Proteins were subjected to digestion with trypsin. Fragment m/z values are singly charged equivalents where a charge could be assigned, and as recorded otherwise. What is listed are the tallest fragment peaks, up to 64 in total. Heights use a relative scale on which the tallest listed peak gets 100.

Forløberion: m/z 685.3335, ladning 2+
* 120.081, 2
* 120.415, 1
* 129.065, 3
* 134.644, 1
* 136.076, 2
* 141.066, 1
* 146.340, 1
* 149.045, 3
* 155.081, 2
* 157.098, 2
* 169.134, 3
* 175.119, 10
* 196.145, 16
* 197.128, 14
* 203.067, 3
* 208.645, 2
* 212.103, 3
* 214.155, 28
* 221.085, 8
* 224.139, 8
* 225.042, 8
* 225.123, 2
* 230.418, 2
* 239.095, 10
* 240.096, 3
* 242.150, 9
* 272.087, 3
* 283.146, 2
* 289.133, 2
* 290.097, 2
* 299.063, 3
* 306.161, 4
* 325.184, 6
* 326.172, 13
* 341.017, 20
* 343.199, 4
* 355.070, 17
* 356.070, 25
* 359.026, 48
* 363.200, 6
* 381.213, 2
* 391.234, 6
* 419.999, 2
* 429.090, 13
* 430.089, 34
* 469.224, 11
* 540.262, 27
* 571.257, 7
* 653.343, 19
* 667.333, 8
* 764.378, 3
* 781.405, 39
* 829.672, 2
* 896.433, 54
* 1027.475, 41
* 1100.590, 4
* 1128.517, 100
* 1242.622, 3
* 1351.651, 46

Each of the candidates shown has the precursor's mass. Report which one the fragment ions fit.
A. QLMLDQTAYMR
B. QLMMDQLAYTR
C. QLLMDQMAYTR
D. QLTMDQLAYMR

(D)

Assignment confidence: high
Assigned peaks:
136.076 → imm(Y)
175.119 → y1+
214.155 → a2+
224.139 → b2-H2O+
225.123 → b2-NH3+
242.150 → b2+
289.133 → y2-NH3+
306.161 → y2+
325.184 → b3-H2O+
326.172 → b3-NH3+
343.199 → b3+
469.224 → y3+
540.262 → y4+
571.257 → b5-H2O+
653.343 → y5+
764.378 → y6-NH3+
781.405 → y6+
896.433 → y7+
1027.475 → y8+
1128.517 → y9+